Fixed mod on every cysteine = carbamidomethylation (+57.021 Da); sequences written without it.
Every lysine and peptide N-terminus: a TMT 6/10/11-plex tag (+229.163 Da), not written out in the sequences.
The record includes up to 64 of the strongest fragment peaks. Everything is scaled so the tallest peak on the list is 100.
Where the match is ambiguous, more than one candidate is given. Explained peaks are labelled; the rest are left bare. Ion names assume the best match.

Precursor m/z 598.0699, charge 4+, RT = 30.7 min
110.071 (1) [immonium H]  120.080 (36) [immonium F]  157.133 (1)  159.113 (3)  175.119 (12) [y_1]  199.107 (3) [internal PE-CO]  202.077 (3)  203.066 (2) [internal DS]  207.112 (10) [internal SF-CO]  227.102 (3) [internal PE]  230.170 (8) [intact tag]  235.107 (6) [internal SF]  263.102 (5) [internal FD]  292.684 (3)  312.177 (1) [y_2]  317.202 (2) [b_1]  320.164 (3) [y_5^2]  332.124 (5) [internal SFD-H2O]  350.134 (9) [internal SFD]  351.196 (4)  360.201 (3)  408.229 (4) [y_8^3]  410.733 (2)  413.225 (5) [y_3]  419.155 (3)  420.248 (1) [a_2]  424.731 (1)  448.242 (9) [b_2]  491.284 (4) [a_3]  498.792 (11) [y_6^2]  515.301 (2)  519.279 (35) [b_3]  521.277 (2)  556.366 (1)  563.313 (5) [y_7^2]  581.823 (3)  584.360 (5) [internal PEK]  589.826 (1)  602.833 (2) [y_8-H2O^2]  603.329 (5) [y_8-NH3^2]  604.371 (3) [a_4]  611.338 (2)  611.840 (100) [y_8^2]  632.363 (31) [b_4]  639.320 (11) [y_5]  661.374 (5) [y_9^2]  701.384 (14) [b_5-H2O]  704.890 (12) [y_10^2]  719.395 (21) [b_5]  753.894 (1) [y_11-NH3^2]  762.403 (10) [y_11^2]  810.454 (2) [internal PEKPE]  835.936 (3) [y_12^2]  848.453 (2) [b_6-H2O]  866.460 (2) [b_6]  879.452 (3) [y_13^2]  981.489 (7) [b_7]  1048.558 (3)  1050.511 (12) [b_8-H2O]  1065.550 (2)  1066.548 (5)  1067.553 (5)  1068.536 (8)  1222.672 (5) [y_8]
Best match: SMAISFDSVPEKPETHR
Confidence: 99%
PTMs: only the fixed ones
Elemental formula: C99[13C]8H171N25[15N]2O32S
Error: -0.3 ppm
Matched intensity: 88%
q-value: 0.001
Observed mass: 2388.250 Da
Stretches of unproven order: P13-E14

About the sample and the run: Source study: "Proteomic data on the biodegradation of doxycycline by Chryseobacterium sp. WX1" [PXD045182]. Species: Chryseobacterium sp. P567. The sample: strain: WX1; material: cells; time: 24 h; medium: doxycycline degradation medium. Proteins were proteolysed with trypsin. Instrument: Orbitrap Exploris 480; fragmentation: HCD.